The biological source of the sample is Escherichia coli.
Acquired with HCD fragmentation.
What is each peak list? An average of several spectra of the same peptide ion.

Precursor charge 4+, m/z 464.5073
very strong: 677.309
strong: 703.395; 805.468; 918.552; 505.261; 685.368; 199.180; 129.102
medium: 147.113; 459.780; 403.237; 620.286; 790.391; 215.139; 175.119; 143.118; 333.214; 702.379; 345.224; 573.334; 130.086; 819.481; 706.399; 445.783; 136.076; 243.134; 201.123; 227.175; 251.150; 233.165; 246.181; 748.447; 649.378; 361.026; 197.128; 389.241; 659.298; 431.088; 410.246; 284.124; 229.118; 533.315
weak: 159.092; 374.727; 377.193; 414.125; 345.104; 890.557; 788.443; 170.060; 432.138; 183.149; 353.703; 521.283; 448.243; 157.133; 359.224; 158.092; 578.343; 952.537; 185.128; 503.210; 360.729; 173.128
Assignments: y1 +K 147.113, y2 +V 246.181, y3 +S 333.214, y4 +D 448.243, y5 +G 505.261, y6 +D 620.286, y7 +G 677.309, y8 +L 790.391, b5 578.343, b6 +A 649.378, b7 +V 748.447, b7++ 374.727, b8 +G 805.468, b8++ 403.237, b9 +L 918.552, b9++ 459.780, b10++ +F 533.315, y1-H2O 129.102, y1-NH3 130.086, y7-H2O 659.298, b3-NH3 377.193, b8-NH3 788.443, a9 890.557, int. IA-CO 157.133, int. IA 185.128, int. GDGD 345.104
Suggested sequence: KHQIAAVGLFLGDGDSVK (99%)
Mods: none; Theoretical neutral mass: 1853.9999 Da; Backbone bonds with an ion: 13 of 17; Protein: Acetylglutamate kinase (argB, P0A6C8)